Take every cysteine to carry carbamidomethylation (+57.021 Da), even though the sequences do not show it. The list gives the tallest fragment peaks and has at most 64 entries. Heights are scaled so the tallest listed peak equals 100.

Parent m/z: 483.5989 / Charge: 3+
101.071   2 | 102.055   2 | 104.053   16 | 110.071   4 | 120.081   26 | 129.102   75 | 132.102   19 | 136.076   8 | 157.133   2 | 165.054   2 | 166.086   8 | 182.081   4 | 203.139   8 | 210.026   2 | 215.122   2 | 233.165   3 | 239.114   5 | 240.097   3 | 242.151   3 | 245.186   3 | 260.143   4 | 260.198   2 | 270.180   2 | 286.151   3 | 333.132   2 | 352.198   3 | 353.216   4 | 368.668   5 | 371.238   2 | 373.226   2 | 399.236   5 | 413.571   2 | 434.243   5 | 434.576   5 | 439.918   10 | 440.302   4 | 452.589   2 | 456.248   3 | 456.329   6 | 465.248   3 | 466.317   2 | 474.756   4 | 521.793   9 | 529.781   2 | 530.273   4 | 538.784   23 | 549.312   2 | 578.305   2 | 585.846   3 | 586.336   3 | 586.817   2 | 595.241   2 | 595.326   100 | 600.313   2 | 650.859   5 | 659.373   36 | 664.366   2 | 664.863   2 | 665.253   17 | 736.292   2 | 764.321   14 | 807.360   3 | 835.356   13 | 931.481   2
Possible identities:
1. MKLQNQ[Deamidated]RGGRIF (confidence 0.55)
2. MKLQN[Deamidated]QRGGRIF (confidence 0.40)
These differ only in where the modification sits.
Source protein: Ferritin heavy chain (FTH1, P02794); Position in protein: 71-82; Observed mass: 1447.775 Da
Fragment annotation for the leading candidate: 166.086 [y1], 549.312 [y5], 474.756 [y8^2+], 538.784 [y9^2+], 595.326 [y10^2+], 659.373 [y11^2+], 439.918 [y11^3+], 260.143 [b2], 373.226 [b3], 931.481 [y8-NH3], 530.273 [y9-NH3^2+], 586.817 [y10-NH3^2+], 650.859 [y11-NH3^2+], 242.151 [int LQ], 286.151 [int Q[Deamidated]R], 101.071 [immonium Q], 104.053 [immonium M], 120.081 [immonium F]

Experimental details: The sample was prepared from Homo sapiens. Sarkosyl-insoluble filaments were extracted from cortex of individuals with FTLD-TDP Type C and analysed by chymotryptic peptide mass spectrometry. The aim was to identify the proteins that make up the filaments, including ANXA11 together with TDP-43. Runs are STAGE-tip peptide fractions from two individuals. Sample details: material: prefrontal cortex, sarkosyl-insoluble filament extract; clinical group: FTLD-TDP type C; extract: sarkosyl-insoluble, chymotrypsin digest; fraction: 1. Cleaved with chymotrypsin. Instrument: Q Exactive Plus, HCD.